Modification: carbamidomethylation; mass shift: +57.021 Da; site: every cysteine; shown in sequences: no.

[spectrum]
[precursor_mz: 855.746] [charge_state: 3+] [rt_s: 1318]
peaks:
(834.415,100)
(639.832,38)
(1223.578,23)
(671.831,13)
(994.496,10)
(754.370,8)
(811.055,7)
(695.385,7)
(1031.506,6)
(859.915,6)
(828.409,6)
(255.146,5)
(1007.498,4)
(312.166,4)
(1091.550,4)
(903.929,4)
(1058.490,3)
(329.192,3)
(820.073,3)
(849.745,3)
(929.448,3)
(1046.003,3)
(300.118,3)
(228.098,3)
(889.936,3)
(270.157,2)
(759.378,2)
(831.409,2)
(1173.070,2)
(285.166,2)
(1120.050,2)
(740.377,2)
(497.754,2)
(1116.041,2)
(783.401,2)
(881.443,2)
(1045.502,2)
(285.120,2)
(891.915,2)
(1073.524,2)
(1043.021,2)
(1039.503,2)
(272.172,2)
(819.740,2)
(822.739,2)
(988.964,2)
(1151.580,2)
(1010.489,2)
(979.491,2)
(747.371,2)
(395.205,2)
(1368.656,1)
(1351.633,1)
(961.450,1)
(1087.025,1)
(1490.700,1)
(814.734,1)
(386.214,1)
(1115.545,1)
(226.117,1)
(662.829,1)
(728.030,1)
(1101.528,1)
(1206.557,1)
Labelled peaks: no ion series assigned
Matches: none found

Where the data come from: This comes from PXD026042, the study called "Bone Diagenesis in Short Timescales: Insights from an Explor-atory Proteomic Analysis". In terms of species, the sample is from Rattus rattus. Sample details: material: limb bone; extract: acid-insoluble guanidine hydrochloride extract. Digestion was done with trypsin. The instrument in this experiment was Q Exactive HF.